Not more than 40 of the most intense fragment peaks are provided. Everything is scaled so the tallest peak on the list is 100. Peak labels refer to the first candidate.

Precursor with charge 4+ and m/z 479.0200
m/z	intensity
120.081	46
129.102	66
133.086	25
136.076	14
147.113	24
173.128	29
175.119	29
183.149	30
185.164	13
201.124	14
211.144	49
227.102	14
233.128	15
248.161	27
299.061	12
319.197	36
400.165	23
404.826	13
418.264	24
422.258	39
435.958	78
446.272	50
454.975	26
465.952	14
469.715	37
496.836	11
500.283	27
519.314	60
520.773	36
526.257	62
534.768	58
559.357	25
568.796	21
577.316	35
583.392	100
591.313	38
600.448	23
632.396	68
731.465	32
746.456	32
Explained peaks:
mz,ion
147.113,y1
248.161,y2
319.197,y3
418.264,y4
519.314,y5
632.396,y6
731.465,y7
500.283,b5
534.768,b10(2+)
591.313,b11(2+)
129.102,y1-18
201.124,y4-17(2+)
469.715,b9-17(2+)
526.257,b10-17(2+)
Proposed peptide: KGDAKPEDNLLVLTVATK with an M+1 precursor (55%) or KGDAKPEDN(deam)LLVLTVATK (35%)
The 1 Da shift has two readings: isotope or deamidation.

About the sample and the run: The sample was prepared from Homo sapiens. How were the ions fragmented? By HCD.